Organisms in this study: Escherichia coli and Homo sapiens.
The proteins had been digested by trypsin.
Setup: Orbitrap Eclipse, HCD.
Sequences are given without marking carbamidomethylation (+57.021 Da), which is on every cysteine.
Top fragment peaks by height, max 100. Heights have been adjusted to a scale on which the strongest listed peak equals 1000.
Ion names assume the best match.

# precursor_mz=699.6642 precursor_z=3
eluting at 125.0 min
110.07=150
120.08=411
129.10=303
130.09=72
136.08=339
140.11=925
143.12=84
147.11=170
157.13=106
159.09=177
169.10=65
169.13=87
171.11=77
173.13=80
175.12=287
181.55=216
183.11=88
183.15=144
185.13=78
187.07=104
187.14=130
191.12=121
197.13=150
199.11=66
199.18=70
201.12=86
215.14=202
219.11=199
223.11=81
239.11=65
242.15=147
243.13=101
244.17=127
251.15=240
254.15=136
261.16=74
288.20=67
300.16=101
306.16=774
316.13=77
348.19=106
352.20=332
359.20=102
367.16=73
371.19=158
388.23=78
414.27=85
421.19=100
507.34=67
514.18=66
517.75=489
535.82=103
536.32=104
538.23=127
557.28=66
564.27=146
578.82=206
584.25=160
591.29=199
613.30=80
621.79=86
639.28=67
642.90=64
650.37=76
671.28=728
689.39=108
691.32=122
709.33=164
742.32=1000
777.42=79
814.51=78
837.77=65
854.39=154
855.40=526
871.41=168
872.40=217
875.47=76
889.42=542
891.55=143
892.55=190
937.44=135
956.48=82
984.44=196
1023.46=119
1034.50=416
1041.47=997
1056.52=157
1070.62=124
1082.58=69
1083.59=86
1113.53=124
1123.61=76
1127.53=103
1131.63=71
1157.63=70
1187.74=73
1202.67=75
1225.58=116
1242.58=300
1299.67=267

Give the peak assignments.
110.07,immonium H
136.08,immonium Y
157.13,internal LA-CO
171.11,internal TP-CO
175.12,y1+
185.13,internal LA
187.07,internal GE
199.11,internal TP
215.14,internal EL-CO
239.11,internal HT
242.15,internal K[+56.0262]G
243.13,internal EL
251.15,b2+
300.16,internal GEL
306.16,y2+
348.19,internal YK[+56.0262]
352.20,b3+
371.19,internal K[+56.0262]GE
421.19,y3+
557.28,b9++
584.25,y4+
613.30,y10++
621.79,b10++
671.28,y5+
691.32,b6-H2O+
709.33,b6+
742.32,y6+
854.39,b7-H2O+
855.40,y7+
872.40,b7+
984.44,y8+
1023.46,y9-H2O+
1041.47,y9+
1056.52,b8+
1113.53,b9+
1225.58,y10+
1242.58,b10+

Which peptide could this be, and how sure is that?
IHTPMEYK[+56.0262]GELASYDMR
Probability: 90%

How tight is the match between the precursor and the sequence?
Taking 699.6642 as the calculated m/z, the error equals 0.0 ppm.